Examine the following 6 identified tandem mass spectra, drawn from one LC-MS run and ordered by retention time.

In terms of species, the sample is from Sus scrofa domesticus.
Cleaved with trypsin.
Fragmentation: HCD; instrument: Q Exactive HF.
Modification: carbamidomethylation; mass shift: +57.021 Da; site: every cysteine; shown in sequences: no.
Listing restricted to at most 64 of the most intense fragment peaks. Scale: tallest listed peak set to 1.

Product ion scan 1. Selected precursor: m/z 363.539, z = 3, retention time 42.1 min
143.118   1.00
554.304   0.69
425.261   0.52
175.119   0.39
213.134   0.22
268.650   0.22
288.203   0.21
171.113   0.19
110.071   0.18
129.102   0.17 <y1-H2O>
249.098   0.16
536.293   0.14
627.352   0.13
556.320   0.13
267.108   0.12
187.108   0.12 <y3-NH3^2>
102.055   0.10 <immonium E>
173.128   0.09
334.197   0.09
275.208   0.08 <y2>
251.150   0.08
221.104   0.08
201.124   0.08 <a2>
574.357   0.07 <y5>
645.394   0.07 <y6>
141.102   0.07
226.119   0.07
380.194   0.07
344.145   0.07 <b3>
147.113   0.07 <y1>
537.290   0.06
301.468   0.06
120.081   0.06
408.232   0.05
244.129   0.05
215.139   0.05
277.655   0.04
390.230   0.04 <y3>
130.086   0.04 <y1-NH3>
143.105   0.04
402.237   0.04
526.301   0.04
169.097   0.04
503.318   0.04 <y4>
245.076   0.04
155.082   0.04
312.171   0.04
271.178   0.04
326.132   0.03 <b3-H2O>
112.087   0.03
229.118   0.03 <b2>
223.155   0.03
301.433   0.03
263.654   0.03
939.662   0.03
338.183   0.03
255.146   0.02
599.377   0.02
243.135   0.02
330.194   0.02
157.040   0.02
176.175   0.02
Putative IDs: {"VEDVAALDKK with an M+1 precursor": "90%"}

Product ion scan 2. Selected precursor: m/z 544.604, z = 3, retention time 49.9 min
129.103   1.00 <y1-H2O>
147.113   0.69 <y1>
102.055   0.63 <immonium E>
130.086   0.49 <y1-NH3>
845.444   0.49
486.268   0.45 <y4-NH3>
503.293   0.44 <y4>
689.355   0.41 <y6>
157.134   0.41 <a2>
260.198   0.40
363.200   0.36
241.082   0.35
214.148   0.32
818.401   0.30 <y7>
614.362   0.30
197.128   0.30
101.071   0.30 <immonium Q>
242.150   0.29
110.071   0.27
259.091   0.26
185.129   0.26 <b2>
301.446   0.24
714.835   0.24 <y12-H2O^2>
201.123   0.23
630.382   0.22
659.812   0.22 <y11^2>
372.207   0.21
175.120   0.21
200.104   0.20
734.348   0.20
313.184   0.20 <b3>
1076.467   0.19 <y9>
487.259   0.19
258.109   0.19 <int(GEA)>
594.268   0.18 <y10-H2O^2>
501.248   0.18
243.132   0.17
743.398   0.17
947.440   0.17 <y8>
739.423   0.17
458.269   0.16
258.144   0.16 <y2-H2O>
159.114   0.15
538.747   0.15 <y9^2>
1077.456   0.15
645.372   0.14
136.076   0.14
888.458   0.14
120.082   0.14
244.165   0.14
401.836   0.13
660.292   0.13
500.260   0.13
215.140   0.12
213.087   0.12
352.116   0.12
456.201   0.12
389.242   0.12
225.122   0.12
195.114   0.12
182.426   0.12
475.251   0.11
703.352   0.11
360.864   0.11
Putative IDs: {"LAQLEEEEGEAREK with an M+1 precursor": "99%"}

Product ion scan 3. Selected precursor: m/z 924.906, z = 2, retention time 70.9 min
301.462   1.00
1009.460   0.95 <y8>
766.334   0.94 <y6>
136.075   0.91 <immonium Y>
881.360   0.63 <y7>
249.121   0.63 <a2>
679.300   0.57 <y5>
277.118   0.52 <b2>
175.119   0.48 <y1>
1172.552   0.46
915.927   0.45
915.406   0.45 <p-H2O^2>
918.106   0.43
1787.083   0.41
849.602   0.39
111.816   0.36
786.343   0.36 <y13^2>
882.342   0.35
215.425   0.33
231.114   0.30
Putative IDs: {"EFYGDNIKDSPDYER with an M+1 precursor": "90%"}

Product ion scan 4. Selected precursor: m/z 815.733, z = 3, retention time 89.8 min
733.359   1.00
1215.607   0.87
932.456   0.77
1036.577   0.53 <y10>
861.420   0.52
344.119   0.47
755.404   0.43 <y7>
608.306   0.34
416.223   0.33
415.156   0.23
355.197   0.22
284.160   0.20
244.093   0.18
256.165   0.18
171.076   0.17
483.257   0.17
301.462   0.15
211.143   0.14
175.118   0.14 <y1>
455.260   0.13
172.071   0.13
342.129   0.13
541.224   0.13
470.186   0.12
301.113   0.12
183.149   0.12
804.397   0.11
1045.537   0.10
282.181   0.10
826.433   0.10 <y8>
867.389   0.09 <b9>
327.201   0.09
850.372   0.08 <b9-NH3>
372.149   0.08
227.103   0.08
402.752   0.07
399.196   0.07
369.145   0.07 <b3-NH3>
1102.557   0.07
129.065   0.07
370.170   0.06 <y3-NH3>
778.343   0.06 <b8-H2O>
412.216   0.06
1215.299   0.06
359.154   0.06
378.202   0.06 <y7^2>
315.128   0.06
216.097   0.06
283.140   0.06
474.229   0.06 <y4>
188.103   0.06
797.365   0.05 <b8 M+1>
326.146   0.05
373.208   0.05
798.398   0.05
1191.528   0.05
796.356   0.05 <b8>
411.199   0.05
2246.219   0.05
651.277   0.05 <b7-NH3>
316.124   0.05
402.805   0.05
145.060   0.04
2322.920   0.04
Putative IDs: {"QQEAGPGQAPEDQAPLAPALSPDR with an M+2 precursor": "90%"}

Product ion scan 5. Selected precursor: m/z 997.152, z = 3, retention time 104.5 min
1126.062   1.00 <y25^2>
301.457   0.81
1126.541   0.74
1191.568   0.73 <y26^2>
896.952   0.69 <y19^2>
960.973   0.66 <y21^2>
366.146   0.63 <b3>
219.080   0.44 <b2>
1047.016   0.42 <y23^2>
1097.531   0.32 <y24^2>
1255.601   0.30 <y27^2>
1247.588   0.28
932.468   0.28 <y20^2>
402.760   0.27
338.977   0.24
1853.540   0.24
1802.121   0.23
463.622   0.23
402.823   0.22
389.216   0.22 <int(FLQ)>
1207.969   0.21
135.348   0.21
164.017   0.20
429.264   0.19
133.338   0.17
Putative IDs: {"SMFLQMGTTAGAPGEAGGGAGPTEALRAPER with an M+1 precursor": "90%"}

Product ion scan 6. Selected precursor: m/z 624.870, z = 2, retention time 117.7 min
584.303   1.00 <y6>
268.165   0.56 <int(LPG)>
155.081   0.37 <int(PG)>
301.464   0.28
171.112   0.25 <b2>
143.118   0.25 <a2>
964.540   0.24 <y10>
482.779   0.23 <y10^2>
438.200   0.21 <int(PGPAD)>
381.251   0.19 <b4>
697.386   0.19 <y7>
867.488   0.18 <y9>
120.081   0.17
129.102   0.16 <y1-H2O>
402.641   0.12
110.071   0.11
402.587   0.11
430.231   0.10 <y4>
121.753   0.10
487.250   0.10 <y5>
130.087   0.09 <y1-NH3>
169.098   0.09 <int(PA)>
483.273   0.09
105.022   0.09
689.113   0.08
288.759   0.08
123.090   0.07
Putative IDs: {"GLLPGLLPGPADK with an M+1 precursor": "99%"}